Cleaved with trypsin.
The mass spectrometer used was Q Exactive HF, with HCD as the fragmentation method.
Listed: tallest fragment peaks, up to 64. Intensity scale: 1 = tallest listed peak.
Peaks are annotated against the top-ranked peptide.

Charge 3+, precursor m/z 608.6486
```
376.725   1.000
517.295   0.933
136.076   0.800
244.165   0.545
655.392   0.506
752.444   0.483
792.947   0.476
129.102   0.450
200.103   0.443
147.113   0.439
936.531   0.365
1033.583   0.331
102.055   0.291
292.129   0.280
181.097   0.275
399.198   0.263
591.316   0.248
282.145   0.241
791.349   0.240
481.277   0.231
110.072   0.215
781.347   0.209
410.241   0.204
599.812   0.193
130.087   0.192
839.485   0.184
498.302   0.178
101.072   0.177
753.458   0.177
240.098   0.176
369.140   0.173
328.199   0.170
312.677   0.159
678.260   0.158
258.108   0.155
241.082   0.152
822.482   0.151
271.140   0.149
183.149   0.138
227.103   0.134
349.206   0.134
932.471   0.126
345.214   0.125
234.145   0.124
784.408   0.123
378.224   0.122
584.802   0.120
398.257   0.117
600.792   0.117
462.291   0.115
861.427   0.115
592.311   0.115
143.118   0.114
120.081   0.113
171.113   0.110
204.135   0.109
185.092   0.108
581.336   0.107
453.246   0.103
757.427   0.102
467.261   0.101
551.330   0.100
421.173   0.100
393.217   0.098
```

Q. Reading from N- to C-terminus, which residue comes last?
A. Lysine [K].

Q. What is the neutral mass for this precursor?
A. Neutral mass = 3 × (m/z − 1.00728) = 1822.924 Da.

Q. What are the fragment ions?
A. 147.11 = y1 +K, 655.39 = y6, 328.20 = y6^2, 752.44 = y7 +P, 376.73 = y7^2, 839.49 = y8 +S, 936.53 = y9 +P, 1033.58 = y10 +P, 517.30 = y10^2, 292.13 = b2 +YQ, 421.17 = b3 +E, 791.35 = b6 +QEL, 129.10 = y1-18, 130.09 = y1-17, 185.09 = PS internal, 240.10 = QE-18 internal, 258.11 = QE internal, 282.15 = PPS internal, 101.07 = imm Q, 102.06 = imm E, 136.08 = imm Y

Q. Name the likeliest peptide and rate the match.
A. YQEQELPPSPPSAPRK
Match confidence: 99%

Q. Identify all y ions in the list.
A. y1, y6, y7, y8, y9 and y10.

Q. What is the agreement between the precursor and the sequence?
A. The deviation from the calculated m/z of 608.6477 is +1.4 ppm.

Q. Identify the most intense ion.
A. m/z 376.725: y7^2, the last 7 residues (PPSAPRK), charge 2+.

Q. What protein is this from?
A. Ras-related protein R-Ras (Rras, P10833), residues 193 to 208.